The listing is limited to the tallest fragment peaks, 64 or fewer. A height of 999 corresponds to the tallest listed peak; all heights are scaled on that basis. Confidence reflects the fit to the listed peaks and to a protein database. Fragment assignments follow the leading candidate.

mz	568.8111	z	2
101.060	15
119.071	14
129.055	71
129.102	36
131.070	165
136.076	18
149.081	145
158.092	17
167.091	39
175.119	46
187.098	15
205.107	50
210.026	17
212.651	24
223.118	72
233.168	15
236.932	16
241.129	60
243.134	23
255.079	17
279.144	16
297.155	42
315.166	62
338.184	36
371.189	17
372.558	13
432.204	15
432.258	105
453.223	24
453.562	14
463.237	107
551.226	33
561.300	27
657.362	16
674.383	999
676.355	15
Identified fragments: 136.076 = immonium Y, 158.092 = y1-NH3, 175.119 = y1, 243.134 = int LE, 432.258 = y3, 463.237 = b4, 561.300 = y4, 657.362 = y5-NH3, 674.383 = y5
First choice: KYNGLEEKR
Confidence: tentative, 55%

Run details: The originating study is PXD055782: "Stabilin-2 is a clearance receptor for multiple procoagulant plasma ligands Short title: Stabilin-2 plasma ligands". In terms of species, the sample is from Homo sapiens. Conditions of this sample: material: cultured cells incubated with human plasma; treatment: human plasma and biotin (TurboID proximity labeling); extract: streptavidin pull-down of biotinylated proteins. Proteins were subjected to digestion with trypsin. Setup: Q Exactive, HCD.